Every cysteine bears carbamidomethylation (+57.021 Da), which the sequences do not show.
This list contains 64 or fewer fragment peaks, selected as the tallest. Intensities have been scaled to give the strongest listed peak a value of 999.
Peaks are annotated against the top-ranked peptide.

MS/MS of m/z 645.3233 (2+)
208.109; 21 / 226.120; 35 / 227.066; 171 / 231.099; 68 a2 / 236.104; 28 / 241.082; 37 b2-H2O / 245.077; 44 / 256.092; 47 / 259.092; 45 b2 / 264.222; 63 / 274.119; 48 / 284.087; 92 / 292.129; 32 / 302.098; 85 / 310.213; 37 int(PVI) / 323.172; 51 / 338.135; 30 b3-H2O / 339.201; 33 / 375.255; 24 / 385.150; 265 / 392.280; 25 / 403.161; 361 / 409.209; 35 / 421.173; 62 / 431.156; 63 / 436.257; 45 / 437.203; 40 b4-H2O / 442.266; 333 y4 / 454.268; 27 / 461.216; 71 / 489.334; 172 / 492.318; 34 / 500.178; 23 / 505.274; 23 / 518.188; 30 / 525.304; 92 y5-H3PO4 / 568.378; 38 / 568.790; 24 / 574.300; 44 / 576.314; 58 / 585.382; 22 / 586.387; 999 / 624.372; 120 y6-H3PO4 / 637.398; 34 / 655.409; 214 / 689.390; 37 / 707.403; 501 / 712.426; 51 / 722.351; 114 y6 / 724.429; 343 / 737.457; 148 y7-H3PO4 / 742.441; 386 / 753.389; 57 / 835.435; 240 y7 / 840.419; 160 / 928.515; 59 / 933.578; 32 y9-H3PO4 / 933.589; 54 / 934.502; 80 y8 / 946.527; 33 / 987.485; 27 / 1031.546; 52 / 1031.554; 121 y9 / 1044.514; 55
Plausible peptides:
1) EEPVIVT[Phospho]PPTK (0.99)
Mods: phosphorylation on T7
Theoretical neutral mass: 1288.6316 Da
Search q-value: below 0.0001
Measured neutral mass: 1288.632 Da

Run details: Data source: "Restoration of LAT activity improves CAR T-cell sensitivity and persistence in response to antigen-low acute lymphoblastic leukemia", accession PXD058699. Organism: Homo sapiens. Proteolysis: trypsin. Spectrometer: Q Exactive HF-X. The software merged each recognised isotope cluster into one peak at charge 1.